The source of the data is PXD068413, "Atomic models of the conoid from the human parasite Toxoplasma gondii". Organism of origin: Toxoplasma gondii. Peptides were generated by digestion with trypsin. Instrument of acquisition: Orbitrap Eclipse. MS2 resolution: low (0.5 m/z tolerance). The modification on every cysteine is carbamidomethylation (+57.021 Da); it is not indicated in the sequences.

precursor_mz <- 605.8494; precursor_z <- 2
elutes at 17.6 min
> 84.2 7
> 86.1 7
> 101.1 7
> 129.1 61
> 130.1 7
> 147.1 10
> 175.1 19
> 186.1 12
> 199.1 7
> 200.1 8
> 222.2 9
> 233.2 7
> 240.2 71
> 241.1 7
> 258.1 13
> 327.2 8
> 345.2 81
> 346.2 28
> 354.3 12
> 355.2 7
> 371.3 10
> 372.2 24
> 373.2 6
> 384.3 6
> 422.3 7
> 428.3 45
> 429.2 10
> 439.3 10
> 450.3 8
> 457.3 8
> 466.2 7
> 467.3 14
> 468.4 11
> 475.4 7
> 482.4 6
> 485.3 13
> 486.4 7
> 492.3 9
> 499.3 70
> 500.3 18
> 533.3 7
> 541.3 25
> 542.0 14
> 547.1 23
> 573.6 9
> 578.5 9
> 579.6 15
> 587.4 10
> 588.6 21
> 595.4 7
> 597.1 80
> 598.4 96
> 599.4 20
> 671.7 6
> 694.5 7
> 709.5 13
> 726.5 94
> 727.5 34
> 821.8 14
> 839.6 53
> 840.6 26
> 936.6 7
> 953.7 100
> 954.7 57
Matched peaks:
y1+ 175.1
y3+ 371.3
y4+ 428.3
y5+ 499.3
y6+ 598.4
y7+ 726.5
y8+ 839.6
y9+ 953.7
y10++ 541.3
b2+ 258.1
b3+ 372.2
b4+ 485.3
y5-NH3+ 482.4
y7-NH3+ 709.5
y9-NH3+ 936.6
b2-H2O+ 240.2
b4-H2O+ 467.3
b5-H2O+ 595.4
b6-H2O+ 694.5
a4+ 457.3
y3-NH3+ or b3-H2O+ 354.3
p-H2O++ 597.1
Imm-L/I 86.1
b3+ iso1 373.2
y4+ iso1 429.2
y5+ iso1 500.3
y6+ iso1 599.4
y7+ iso1 727.5
y9+ iso1 954.7
Peptide: EKNLQVAGPVR (near certain)
Chemical formula: C52H91N17O16
Calculated mass: 1209.6830 Da
Precursor mass error: +1.1 ppm
Matched intensity: 65%
Bond coverage: 9 of 10
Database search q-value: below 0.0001